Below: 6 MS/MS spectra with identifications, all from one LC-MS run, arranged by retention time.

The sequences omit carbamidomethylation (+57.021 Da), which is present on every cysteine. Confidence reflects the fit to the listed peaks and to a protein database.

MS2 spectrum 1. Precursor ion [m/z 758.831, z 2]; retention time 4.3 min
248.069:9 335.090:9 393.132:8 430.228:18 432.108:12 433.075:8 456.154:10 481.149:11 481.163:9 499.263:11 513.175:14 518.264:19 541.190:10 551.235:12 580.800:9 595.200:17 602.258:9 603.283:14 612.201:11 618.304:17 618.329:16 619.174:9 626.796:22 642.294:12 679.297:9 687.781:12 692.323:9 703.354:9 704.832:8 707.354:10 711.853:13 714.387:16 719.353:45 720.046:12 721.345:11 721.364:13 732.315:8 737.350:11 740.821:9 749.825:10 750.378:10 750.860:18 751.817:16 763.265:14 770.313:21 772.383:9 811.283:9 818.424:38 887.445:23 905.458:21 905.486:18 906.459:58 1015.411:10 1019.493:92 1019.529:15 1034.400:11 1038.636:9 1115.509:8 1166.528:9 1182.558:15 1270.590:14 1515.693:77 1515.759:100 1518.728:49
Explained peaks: {"y4": 430.228, "y6": 618.304, "y7": 719.353, "y8": 818.424, "y9": 905.458, "y10": 1019.493, "y11": 1182.558, "b2": 248.069, "b5": 612.201, "y9-18": 887.445, "precursor-18(2+)": 749.825}
Proposed peptides: {"SCSYNSVTTSPDAK": 0.99}

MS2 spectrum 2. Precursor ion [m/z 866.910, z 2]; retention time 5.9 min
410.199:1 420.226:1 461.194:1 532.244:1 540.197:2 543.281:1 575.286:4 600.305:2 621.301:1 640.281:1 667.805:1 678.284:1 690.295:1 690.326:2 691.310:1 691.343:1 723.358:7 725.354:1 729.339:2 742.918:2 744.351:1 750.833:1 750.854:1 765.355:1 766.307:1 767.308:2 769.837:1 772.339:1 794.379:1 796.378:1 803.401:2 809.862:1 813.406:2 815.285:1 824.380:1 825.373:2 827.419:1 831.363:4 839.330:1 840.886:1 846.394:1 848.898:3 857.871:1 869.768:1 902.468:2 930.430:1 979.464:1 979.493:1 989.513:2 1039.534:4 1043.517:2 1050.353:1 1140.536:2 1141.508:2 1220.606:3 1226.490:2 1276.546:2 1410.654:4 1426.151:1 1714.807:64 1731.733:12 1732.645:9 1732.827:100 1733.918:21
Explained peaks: {"y5": 575.286, "y6": 690.326, "y7": 803.401, "y8": 902.468, "y9": 1039.534, "b6": 831.363, "b7": 930.430, "b8": 1043.517, "y12-18(2+)": 725.354, "y13-17(2+)": 794.379, "b9-18": 1140.536, "b9-17": 1141.508, "precursor": 1732.827}
Proposed peptides: {"QHQNWHVIDGFHSK": 0.90}

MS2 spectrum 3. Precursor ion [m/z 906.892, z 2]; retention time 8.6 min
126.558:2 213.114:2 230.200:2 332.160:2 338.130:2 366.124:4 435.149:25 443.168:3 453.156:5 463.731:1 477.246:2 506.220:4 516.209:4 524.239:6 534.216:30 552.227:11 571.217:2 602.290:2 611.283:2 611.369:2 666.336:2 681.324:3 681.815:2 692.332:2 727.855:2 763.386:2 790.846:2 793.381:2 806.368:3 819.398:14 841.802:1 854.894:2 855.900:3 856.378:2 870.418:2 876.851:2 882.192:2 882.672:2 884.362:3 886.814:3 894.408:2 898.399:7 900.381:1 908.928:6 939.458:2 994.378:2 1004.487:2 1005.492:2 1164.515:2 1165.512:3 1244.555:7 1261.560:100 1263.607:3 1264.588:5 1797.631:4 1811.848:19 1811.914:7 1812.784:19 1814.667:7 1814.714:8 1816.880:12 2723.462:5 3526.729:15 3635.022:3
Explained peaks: {"y4": 477.246, "y7": 819.398, "y9": 1004.487, "y10": 1164.515, "y11": 1261.560, "b3": 366.124, "b4": 453.156, "b5": 552.227, "b9": 994.378, "y11-17": 1244.555, "b4-18": 435.149, "b5-18": 534.216, "a3": 338.130, "precursor-17(2+)": 898.399, "precursor": 1812.784, "PCGQ internal": 443.168, "y9 13C": 1005.492}
Proposed peptides: {"DSYSVPCGQQDVLCGK": 0.90}

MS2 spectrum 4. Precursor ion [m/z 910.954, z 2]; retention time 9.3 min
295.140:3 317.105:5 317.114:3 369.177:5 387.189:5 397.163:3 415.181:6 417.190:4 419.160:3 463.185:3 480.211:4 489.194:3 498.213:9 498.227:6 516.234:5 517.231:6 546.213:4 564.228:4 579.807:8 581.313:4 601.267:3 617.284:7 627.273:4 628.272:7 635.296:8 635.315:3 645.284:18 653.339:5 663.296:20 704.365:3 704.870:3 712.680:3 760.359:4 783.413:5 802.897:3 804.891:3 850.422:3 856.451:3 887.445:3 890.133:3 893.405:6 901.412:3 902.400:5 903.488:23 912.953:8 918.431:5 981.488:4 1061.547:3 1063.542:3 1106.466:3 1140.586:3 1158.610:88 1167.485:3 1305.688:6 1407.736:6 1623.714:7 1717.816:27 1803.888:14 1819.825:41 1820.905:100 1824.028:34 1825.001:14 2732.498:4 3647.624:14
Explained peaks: {"y10": 903.488, "y12": 1061.547, "y13": 1158.610, "y13(2+)": 579.807, "y14": 1305.688, "y14(2+)": 653.339, "b4": 415.181, "b5": 516.234, "b6": 663.296, "b7": 760.359, "b9": 918.431, "y13-18": 1140.586, "b5-18": 498.213, "b6-18": 645.284, "a4": 387.189, "precursor": 1820.905}
Proposed peptides: {"EEGVTFPSAGSQTVAAAAK": 0.90}

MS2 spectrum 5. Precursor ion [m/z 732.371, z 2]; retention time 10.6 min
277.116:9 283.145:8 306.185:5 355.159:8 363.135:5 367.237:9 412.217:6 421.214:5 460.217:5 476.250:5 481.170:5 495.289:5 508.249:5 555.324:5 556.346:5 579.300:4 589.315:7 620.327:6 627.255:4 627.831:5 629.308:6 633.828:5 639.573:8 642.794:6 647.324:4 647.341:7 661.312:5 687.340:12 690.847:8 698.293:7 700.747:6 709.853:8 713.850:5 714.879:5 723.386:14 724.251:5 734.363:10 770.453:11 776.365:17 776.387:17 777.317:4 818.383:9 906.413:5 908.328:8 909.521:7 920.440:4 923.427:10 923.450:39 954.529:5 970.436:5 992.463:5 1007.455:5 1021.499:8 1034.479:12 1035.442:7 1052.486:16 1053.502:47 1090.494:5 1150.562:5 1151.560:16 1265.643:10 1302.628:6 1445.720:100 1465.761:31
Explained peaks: {"y6": 647.341, "y7": 776.387, "y8": 923.450, "y9": 1052.486, "y10": 1151.560, "y8-17": 906.413, "y9-18": 1034.479}
Proposed peptides: {"QALVEFENIDSAK": 0.90}

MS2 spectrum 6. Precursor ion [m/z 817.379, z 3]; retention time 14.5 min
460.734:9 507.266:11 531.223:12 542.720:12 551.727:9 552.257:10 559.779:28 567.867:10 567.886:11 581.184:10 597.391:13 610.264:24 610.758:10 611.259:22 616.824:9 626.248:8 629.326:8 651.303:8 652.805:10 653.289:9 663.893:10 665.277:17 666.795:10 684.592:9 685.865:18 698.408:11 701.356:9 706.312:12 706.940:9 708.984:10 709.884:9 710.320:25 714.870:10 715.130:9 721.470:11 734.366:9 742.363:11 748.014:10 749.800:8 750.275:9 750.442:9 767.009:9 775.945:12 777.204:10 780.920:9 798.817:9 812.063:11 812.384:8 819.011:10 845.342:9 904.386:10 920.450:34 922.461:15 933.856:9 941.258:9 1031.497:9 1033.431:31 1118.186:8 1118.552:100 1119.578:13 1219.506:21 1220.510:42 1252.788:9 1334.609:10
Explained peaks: {"y6": 710.320, "y8": 920.450, "y8(2+)": 460.734, "y10": 1118.552, "y10(2+)": 559.779, "b8": 904.386, "b9": 1033.431, "b10": 1219.506, "b10(2+)": 610.264, "b11(2+)": 666.795, "b12-18(2+)": 706.312}
Proposed peptides: {"KETEEASEEWLPTPITEAMMK": 0.90}

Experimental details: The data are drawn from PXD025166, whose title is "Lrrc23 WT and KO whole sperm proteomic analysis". The specimen is from Mus musculus. Sperm lysed in 6 M urea, methanol-chloroform precipitation, Rapigest, DTT reduction, iodoacetamide alkylation, in-solution trypsin digestion, C18 tip cleanup; nanoLC C18 18-min gradient on timsTOF Pro, positive mode. Conditions of this sample: material: sperm; genotype: wild type; extract: urea lysate, trypsin digest. Digested with trypsin. Instrument: timsTOF Pro.